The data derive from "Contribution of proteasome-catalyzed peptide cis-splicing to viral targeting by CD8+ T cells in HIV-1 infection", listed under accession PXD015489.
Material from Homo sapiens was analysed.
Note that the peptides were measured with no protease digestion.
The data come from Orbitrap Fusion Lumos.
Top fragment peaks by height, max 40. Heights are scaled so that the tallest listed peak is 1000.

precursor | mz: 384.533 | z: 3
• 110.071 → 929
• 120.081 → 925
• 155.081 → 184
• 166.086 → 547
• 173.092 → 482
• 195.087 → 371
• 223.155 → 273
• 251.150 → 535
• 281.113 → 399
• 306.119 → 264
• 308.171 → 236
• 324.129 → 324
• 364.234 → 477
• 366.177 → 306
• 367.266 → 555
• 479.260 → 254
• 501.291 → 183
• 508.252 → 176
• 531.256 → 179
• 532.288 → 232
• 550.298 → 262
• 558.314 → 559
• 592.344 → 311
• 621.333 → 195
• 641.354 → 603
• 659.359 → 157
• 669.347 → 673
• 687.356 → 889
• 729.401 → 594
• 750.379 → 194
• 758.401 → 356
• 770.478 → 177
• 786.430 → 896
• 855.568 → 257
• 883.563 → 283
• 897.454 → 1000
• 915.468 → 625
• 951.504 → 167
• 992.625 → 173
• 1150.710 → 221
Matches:
1. AEGHIIHIDF (0.99)
PTMs: none; Theoretical neutral mass: 1150.5771 Da; Cleavages seen: 5 of 9; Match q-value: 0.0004; Protein match: Phosphatidylinositol 4-kinase beta (PI4KB, Q9UBF8); Location: 681-690; Taxon: Homo sapiens; Precursor neutral mass: 1150.577 Da; Stretches of unproven order: A1-E2, G3-I5, H7-I8
Fragment ions: 110.071 [imm H]; 120.081 [imm F]; 166.086 [y1]; 173.092 [a2]; 281.113 [y2]; 306.119 [int. EGH-H2O]; 308.171 [int. GHI]; 324.129 [int. EGH]; 364.234 [int. HII]; 366.177 [int. HID]; 479.260 [int. IHID]; 501.291 [int. HIIH]; 508.252 [b5]; 531.256 [y4]; 621.333 [b6]; 951.504 [y8]